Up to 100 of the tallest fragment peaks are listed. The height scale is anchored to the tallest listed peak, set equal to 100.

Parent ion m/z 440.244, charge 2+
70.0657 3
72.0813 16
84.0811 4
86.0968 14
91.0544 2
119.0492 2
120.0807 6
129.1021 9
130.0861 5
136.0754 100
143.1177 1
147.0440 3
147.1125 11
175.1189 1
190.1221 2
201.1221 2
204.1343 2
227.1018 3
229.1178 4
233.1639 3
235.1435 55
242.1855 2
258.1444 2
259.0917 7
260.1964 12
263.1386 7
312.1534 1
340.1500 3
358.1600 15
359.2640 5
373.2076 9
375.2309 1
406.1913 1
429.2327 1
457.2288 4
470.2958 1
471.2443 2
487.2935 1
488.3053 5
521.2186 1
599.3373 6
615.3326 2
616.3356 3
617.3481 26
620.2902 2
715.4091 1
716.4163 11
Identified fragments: 147.1125 y1, 260.1964 y2, 359.2640 y3, 488.3053 y4, 617.3481 y5, 716.4163 y6, 263.1386 b2, 521.2186 b4, 620.2902 b5, 129.1021 y1-H2O, 130.0861 y1-NH3, 242.1855 y2-H2O, 470.2958 y4-H2O, 599.3373 y5-H2O, 235.1435 a2, 201.1221 internal VE-CO, 229.1178 internal VE, 259.0917 internal EE, 340.1500 internal VEE-H2O, 358.1600 internal VEE, 457.2288 internal VEEV, 471.2443 internal EEVI, 72.0813 imm V, 84.0811 imm K-NH3, 86.0968 imm L/I, 136.0754 imm Y
Suggested sequence: YVEEVIK
Probability correct: 99%
Chemical formula: C41H66N8O13
Theoretical neutral mass: 878.4749 Da
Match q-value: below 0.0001

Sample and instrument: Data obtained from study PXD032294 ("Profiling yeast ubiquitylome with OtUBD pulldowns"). The sample analysed here came from Saccharomyces cerevisiae. Conditions of this sample: material: whole cell lysate, affinity pulldown eluate; medium: YPD; time: mid-exponential phase. The protease here was trypsin. MS used: Q Exactive.